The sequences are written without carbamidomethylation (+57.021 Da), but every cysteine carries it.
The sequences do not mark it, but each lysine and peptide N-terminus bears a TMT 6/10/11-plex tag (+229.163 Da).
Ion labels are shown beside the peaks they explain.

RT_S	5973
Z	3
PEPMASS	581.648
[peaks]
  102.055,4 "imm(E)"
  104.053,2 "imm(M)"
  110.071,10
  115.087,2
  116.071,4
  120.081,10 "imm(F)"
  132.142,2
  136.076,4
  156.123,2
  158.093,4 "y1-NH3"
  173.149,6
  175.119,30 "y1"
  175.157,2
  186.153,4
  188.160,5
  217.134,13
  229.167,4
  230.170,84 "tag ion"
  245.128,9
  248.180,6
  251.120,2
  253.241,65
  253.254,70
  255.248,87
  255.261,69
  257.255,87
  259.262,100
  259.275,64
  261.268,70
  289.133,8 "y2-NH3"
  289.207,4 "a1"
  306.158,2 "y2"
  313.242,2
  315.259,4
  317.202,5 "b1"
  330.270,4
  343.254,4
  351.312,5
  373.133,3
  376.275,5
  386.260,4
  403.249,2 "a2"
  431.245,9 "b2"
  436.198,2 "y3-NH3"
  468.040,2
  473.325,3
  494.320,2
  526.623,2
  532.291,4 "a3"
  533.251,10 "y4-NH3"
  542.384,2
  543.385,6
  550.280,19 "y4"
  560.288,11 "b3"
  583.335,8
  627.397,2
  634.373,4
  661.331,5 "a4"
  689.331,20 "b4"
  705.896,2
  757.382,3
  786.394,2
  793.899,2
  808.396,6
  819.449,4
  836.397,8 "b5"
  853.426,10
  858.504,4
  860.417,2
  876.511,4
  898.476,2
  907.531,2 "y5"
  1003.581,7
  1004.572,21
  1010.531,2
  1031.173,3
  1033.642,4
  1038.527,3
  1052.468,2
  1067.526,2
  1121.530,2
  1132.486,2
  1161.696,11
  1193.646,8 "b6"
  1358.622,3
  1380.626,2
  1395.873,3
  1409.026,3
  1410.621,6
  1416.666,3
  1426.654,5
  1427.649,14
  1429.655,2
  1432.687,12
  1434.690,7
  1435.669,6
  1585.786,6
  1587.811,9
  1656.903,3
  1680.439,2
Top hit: SNEEFKPFMR
How sure: probable, 90%
Runners-up: none
Modified residues: only the fixed ones | Molecular formula: C73[13C]8H125N17[15N]2O21S | Calculated mass: 1741.9227 Da | Matched intensity: 21% | Protein: Protein RER1 (MGAL_10B005565, A0A8B6EP27) | Protein positions: 101-110 | Taxon: Mytilus galloprovincialis | Measured neutral mass: 1741.922 Da | Residues whose order the peaks leave open: P7-F8

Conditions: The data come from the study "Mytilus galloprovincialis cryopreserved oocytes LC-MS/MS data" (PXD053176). In terms of species, the sample is from Mytilus galloprovincialis. Experimental condition: material: oocytes; multiplexed conditions: seawater control, DMSO 1.5 M, ethylene glycol 1.5 M, each cryoprotectant with flash freezing or monitored slow freezing; fraction: 6. Digestion enzyme: trypsin. Run on LTQ Orbitrap Elite.